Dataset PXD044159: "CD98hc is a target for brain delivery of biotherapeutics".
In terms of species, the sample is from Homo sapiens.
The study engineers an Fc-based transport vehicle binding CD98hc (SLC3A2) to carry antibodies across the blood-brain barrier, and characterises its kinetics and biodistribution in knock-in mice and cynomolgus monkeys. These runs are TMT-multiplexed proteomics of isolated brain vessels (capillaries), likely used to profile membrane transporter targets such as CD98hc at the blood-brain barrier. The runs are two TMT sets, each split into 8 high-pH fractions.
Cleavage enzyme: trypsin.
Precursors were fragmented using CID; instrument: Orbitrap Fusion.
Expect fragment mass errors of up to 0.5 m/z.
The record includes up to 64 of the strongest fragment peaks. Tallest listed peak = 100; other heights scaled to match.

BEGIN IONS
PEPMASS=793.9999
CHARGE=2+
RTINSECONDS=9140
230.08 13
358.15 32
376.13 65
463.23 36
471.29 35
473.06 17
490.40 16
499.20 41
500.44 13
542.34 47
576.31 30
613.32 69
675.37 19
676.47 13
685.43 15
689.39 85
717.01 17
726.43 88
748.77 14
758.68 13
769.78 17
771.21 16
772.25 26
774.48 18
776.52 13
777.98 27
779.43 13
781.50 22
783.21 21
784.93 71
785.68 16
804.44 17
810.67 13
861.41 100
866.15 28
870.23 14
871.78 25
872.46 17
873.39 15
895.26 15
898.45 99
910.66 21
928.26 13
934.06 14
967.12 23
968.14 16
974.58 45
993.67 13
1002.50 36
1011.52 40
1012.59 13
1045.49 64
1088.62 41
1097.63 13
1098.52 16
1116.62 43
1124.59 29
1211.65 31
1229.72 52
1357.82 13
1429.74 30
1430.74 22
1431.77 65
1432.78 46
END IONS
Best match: [TMT6plex]-QLAALGDILSK[TMT6plex] (prob. 99%)
Molecular formula: C66[13C]8H129N15[15N]2O20 | Theoretical neutral mass: 1585.9809 Da | Share of listed intensity explained: 55% | Protein match: Rho guanine nucleotide exchange factor 11 (ARHGEF11, O15085) | Residues: 453-463 | Neutral mass: 1585.985 Da
Marked peaks: 376.13 (y_1+), 463.23 (y_2+), 576.31 (y_3+), 689.39 (y_4+), 804.44 (y_5+), 861.41 (y_6+), 974.58 (y_7+), 1045.49 (y_8+), 1116.62 (y_9+), 1229.72 (y_10+), 358.15 (b_1+), 471.29 (b_2+), 542.34 (b_3+), 613.32 (b_4+), 726.43 (b_5+), 898.45 (b_7+), 1011.52 (b_8+), 1124.59 (b_9+), 1211.65 (b_10+), 784.93 (precursor-H2O++), 1012.59 (b_8+ 13C)